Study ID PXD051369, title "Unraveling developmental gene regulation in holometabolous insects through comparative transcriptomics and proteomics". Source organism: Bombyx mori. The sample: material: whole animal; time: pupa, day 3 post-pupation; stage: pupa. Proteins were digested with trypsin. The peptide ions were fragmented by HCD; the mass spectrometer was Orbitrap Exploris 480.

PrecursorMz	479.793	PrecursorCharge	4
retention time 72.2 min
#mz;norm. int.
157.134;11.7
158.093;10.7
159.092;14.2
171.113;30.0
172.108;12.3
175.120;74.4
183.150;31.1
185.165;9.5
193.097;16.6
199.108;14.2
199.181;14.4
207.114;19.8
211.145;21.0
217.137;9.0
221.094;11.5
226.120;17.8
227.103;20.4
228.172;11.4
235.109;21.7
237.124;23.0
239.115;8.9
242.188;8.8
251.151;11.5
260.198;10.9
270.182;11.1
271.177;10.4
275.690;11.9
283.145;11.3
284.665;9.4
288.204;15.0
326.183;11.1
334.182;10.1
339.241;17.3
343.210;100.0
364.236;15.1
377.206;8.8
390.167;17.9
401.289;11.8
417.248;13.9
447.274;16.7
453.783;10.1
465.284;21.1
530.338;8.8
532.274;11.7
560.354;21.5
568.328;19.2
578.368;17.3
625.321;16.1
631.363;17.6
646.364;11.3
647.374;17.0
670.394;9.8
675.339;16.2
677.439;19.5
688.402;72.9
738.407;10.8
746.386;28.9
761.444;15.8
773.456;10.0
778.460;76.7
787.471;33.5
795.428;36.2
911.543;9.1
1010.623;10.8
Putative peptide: ILHTIVYAVKPLPQPAR
Probability: 0.99
Modified residues: none | Elemental formula: C91H150N24O21 | Calculated monoisotopic mass: 1915.1407 Da | Share of listed intensity explained: 55% | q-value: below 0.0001 | Protein's organism: Bombyx mori | Residues the ladder does not order: I1-H3, Y7-A8, P11-L12, P13-Q14, P15-A16
Explained peaks: 343.210 y3, 778.460 y7, 175.120 y1, 787.471 b14++, 183.150 int PL-CO, 171.113 int AV, 235.109 int YA, 560.354 b5-H2O, 465.284 b4, 211.145 int PL, 207.114 int YA-CO, 677.439 b6, 568.328 y5, 226.120 int PQ, 339.241 int KPL, 578.368 b5, 447.274 b4-H2O, 364.236 b3, 199.181 a2, 172.108 y3++, 251.151 int LH, 228.172 int VK, 326.183 y3-NH3, 158.093 y1-NH3, 453.783 y8++, 284.665 y5++, 911.543 b8, 239.115 int HT